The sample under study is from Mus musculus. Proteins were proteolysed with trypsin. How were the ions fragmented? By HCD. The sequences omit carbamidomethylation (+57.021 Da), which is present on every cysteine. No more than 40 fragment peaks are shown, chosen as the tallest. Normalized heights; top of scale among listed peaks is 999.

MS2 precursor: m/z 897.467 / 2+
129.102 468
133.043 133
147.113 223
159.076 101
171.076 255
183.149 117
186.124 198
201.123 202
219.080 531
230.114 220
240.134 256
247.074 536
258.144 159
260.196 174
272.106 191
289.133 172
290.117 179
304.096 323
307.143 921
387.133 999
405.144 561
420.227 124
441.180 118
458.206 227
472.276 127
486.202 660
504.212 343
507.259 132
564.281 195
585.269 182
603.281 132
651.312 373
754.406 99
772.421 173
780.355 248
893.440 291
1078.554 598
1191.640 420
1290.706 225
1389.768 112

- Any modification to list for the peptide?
  No modifications to list.

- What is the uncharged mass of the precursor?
  1792.919 Da [(m/z − 1.00728) × 2].

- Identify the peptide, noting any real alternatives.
  #1 DMGTVVLGKLESGSICK (prob. 0.90)

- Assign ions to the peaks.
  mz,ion
387.133,b4-H2O
307.143,y2
486.202,b5-H2O
1078.554,y10
405.144,b4
247.074,b2
219.080,a2
129.102,y1-H2O
1191.640,y11
651.312,y6
504.212,b5
304.096,b3
893.440,y8
240.134,internal GTV-H2O
780.355,y7
1290.706,y12
147.113,y1
201.123,internal TV
186.124,internal GK
564.281,y5
585.269,b6-H2O
290.117,y2-NH3
289.133,y2-H2O
258.144,internal GTV
133.043,C(cam) immonium
507.259,y4
603.281,b6
420.227,y3
1389.768,y13
159.076,internal GT

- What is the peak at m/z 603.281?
  For m/z 603.281, the assignment is b6: the first 6 residues (DMGTVV), charge 1+.

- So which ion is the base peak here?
  The signal at m/z 387.133 is annotated b4-H2O: the first 4 residues (DMGT), charge 1+ after loss of water.

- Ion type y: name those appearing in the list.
  y1, y2, y3, y4, y5, y6, y7, y8, y10, y11, y12 and y13.

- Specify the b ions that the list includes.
  b2, b3, b4, b5 and b6.